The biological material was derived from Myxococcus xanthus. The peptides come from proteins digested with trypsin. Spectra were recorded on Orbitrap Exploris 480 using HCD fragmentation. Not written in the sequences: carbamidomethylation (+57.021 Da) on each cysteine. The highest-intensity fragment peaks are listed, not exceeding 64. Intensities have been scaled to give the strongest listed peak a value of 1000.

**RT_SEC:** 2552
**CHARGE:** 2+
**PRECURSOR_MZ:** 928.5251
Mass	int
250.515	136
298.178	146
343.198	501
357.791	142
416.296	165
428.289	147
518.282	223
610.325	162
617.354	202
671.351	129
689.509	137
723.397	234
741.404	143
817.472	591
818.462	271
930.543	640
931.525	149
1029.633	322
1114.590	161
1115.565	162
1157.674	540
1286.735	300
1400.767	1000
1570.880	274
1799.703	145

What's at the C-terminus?
That is lysine (K).

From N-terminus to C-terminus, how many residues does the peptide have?
It contains 17 residues.

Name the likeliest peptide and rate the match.
TLAGINEQVISLVEELK
Certainty: firm
Other possibilities: n/a

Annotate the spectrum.
b4 343.198
y4 518.282
y5 617.354
y7 817.472
y8 930.543
y9 1029.633
y10 1157.674
y11 1286.735
y12 1400.767
y14 1570.880

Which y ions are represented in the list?
y4, y5, y7, y8, y9, y10, y11, y12 and y14.